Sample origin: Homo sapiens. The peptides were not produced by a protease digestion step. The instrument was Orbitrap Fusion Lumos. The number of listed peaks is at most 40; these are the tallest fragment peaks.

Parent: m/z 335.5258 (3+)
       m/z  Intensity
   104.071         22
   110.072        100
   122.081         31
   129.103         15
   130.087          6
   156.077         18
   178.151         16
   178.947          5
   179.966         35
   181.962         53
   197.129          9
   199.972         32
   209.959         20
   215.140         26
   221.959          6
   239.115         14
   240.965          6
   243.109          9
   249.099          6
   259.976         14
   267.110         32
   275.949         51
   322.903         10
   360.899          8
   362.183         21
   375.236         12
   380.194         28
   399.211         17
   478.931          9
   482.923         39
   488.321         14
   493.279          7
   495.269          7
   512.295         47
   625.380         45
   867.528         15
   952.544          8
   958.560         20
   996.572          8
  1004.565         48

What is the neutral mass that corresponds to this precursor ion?
The value is 1003.556 Da, the product of (m/z − 1.00728) and 3.

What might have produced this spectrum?
HEIIIRSH
Confidence: confident

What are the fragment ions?
y1 at 156.077, y2 at 243.109, y3 at 399.211, y4 at 512.295, y5 at 625.380, b2 at 267.110, b3 at 380.194, b4 at 493.279, y4-NH3 at 495.269, b2-H2O at 249.099, b3-H2O at 362.183, a2 at 239.115, p at 1004.565, H immonium at 110.072

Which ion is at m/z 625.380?
That peak, m/z 625.380, is y5: the last 5 residues (IIRSH), charge 1+.

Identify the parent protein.
Palmitoleoyl-protein carboxylesterase NOTUM (NOTUM, Q6P988), residues 389 to 396.

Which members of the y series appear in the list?
y1, y2, y3, y4 and y5.

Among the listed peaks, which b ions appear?
b2, b3 and b4.